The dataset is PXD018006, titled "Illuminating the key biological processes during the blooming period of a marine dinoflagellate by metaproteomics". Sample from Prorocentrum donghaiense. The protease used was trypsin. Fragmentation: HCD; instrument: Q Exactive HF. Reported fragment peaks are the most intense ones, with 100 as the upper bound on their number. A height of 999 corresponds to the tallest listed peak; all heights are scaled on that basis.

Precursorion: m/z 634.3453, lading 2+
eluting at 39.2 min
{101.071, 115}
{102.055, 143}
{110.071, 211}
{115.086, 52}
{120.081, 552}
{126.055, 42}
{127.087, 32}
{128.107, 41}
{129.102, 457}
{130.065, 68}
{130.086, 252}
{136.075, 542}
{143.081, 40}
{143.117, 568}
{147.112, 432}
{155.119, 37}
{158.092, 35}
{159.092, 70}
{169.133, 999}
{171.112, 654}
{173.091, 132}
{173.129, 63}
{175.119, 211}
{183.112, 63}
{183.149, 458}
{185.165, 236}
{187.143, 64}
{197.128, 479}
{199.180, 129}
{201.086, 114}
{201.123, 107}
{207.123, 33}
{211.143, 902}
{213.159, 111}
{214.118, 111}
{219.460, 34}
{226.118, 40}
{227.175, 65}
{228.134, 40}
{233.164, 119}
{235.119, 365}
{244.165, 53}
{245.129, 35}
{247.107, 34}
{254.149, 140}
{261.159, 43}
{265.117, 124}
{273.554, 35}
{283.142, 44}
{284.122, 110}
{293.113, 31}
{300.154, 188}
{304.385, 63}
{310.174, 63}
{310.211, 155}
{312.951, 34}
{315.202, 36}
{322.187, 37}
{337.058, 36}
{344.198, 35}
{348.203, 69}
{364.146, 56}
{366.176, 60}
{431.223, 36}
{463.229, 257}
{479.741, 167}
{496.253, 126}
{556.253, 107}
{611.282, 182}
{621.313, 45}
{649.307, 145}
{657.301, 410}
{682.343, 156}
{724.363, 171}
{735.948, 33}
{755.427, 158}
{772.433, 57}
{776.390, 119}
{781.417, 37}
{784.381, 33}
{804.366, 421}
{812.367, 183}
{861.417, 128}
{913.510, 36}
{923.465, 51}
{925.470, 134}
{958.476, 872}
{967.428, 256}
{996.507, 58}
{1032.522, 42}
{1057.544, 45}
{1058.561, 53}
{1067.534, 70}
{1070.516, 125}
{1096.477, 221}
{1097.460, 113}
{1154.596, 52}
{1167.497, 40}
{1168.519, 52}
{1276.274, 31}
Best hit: IPVPHIN[Deamidated]WYK
Probability correct: 99%
Modified residues: deamidation on N7
Theoretical neutral mass: 1266.6761 Da
Error: -0.0 ppm
Explained intensity: 38%
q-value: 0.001
Protein match: Thioredoxin-like fold domain-containing protein (PCOR1329_LOCUS45604, A0ABN9U7R1)
Position in protein: 331-340
Measured neutral mass: 1266.676 Da
Marked peaks: 147.112: y1; 310.174: y2; 496.253: y3; 611.282: y4; 724.363: y5; 861.417: y6; 958.476: y7; 479.741: y7++; 1057.544: y8; 1154.596: y9; 211.143: b2; 310.211: b3; 772.433: b7; 129.102: y1-H2O; 130.086: y1-NH3; 183.149: a2; 348.203: internal-PHI; 366.176: internal-HIN[Deamidated]; 463.229: internal-PHIN[Deamidated]; 649.307: internal-PHIN[Deamidated]W; 812.367: internal-PHIN[Deamidated]WY; 110.071: imm(H); 136.075: imm(Y); 159.092: imm(W)